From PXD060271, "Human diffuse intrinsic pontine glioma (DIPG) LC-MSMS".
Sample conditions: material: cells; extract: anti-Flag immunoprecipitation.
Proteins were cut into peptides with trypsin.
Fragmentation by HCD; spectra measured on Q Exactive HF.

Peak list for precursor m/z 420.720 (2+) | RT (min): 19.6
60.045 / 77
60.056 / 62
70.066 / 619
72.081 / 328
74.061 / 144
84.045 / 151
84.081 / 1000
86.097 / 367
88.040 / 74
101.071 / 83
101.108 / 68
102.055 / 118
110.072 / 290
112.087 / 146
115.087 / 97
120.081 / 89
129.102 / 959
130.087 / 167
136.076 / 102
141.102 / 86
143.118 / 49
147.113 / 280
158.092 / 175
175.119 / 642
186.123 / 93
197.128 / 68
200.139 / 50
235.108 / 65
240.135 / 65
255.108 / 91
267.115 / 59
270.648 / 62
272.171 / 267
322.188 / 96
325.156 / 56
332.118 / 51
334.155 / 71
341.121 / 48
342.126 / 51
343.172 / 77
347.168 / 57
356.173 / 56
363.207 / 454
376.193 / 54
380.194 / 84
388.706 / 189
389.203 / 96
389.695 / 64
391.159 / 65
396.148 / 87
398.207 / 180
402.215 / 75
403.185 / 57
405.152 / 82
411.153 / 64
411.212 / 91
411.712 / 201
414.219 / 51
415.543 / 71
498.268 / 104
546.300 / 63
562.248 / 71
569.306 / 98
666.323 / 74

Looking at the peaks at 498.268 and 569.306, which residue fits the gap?
The spacing of 71.038 matches alanine (A), whose residue mass is 71.037.

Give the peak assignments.
y1 +R 175.12, y4 +PPE 498.27, y5 +A 569.31, y6^2 +R 363.21, b3 +DRA 343.17, b6 +PPE 666.32, y1-NH3 158.09, b2-NH3 255.11, a1 88.04, precursor-H2O^2 411.71, immonium P 70.07, immonium E-H2O 84.05, immonium E 102.06, immonium R-NH3 112.09

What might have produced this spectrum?
DRAPPER, probability 0.98

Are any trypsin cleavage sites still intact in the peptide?
The peptide has 1, after R2.

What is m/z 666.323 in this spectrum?
mz=666.323; ion=b6; description=the first 6 residues (DRAPPE), charge 1+